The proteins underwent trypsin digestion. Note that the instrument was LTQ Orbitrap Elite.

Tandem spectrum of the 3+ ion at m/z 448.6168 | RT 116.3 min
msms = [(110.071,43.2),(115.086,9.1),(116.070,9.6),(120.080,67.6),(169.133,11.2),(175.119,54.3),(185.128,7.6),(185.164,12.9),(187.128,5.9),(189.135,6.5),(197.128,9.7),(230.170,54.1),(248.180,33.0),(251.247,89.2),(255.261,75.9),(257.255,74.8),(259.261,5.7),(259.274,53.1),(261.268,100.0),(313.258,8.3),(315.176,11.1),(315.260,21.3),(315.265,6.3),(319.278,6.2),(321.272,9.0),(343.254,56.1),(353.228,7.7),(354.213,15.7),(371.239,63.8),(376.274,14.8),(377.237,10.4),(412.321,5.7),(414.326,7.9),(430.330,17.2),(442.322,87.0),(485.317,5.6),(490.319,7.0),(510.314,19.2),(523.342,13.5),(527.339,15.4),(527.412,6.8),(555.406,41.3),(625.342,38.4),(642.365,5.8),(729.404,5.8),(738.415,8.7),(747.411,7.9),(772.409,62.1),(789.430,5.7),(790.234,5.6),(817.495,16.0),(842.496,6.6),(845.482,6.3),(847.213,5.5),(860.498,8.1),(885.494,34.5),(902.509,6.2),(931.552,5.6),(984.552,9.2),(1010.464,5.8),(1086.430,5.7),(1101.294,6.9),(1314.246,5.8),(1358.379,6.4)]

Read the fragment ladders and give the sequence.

A neutral mass of 1342.829 Da follows from the precursor at m/z 448.6168 with charge 3+.

y-ion series, C-terminus onward, starting at 19.018 (water plus a proton):
y1 175.119: +156.101 = R
y3 371.239: +196.120 = a gap that may be P + V (this step gives no order)
y4 527.339: +156.100 = R
y5 642.365: +115.026 = D
y6 789.430: +147.065 = F
y7 902.509: +113.079 = L/I
Step from the last y ion to MH+: 441.33 = a gap that may be L/I + V, after taking off the terminal +229.16 (this step gives no order)

b series from the N-terminal end, starting value H+ (1.007):
b1 343.254: +342.247 = L/I with the terminal +229.16
b2 442.322: +99.068 = V
b3 555.406: +113.084 = L/I
b5 817.495: +262.089 = a gap that may be D + F, or M + M (this step gives no order)

What the steps support is [TMT6plex]-LVLFDR<196.120>R; they leave the rest open. Any L could be I.

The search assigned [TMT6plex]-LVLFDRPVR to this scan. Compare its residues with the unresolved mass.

The gap of 196.120 is PV, calculated 196.121.
Peptide mass: 1342.829 Da (calculated).

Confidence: 0.99
Assigned peaks: 120.080 F immonium, 169.133 PV-CO internal, 175.119 y1, 197.128 PV internal, 230.170 cleaved tag, 315.260 a1, 343.254 b1, 353.228 y3-H2O, 354.213 y3-NH3, 371.239 y3, 414.326 a2, 442.322 b2, 510.314 y4-NH3, 527.339 y4, 527.412 a3, 555.406 b3, 625.342 y5-NH3, 642.365 y5, 772.409 y6-NH3, 789.430 y6, 817.495 b5, 885.494 y7-NH3, 902.509 y7, 984.552 y8-NH3